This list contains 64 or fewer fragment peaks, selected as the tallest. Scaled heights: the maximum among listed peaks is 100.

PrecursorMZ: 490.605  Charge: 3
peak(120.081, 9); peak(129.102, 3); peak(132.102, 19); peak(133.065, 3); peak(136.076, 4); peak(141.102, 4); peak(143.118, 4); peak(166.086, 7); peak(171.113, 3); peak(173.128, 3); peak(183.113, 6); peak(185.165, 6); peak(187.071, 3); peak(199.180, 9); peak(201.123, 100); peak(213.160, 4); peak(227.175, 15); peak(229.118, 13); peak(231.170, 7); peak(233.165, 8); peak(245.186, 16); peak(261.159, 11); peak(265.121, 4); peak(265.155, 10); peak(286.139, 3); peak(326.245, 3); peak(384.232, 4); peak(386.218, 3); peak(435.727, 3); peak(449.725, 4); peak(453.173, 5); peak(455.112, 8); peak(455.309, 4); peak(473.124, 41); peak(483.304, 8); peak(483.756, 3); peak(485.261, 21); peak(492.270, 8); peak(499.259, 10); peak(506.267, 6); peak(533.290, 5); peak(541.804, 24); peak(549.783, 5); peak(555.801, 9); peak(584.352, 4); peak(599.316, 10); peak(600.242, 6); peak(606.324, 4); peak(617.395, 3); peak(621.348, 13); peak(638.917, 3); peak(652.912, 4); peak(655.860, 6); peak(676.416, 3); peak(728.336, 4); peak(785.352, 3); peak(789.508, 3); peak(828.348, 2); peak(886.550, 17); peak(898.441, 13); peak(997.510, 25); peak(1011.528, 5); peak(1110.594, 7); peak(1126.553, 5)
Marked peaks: 120.081 (immonium F) | 132.102 (y1+) | 201.123 (a2+) | 227.175 (y2-H2O+) | 229.118 (b2+) | 245.186 (y2+) | 286.139 (b3+) | 326.245 (y3-H2O+) | 453.173 (internal GEEH) | 621.348 (y11++) | 828.348 (b7+) | 1126.553 (b10+)
Interpretation: DLGEEHFKGLVLI
Match confidence: very strong, 99%
Calculated mass: 1468.7926 Da
Intensity explained: 35%
Protein match: Albumin (ALB, P02769)
Residues: 37-49
Order not fixed by the main ion series: D1-L2, E4-F7, K8-L10

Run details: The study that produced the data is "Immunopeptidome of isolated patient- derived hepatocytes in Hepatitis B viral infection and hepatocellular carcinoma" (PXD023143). This one is from Homo sapiens. Recorded for this sample: extract: HLA-I bound peptides (immunoprecipitation). The experiment did not involve protease digestion of the sample. Precursors were fragmented using HCD; instrument: Orbitrap Fusion Lumos.